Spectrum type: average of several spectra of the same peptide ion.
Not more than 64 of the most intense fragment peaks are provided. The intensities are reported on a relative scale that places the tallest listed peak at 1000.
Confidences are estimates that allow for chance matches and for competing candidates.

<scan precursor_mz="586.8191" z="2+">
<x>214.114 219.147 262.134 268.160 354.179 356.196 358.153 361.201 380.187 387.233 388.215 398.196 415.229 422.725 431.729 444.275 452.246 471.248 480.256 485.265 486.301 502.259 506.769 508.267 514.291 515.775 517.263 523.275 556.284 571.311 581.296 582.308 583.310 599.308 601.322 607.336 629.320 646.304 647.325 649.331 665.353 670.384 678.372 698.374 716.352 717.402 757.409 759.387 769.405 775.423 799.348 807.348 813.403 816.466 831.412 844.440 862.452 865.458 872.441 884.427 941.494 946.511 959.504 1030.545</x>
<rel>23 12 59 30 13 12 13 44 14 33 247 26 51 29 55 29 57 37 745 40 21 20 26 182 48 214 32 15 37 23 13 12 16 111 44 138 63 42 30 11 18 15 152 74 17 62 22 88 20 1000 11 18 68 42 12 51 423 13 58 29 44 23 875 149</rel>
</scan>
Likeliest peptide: AAAPSPAVFVDK, confident
Modified residues: none
Chemical formula: C54H85N13O16
Calculated mass: 1171.6237 Da
Bonds covered: 9 of 11
Interpreted peaks: b3 214.114, y2 262.134, internal PAV 268.160, y3 361.201, b5-H2O 380.187, y7++ 388.215, b5 398.196, internal PAVF 415.229, y8-H2O++ 422.725, y8++ 431.729, internal PSPAV 452.246, y9-H2O++ 471.248, y9++ 480.256, y10-H2O++ 506.769, y4 508.267, internal PAVFV 514.291, y10++ 515.775, internal PSPAVF 599.308, y5 607.336, internal PAVFVD 629.320, b8 665.353, y6 678.372, y7-H2O 757.409, y7 775.423, y8-H2O 844.440, y8 862.452, y9-H2O 941.494, y9 959.504, y10 1030.545

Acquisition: Organism of origin: Zea mays. Fragmentation: CID.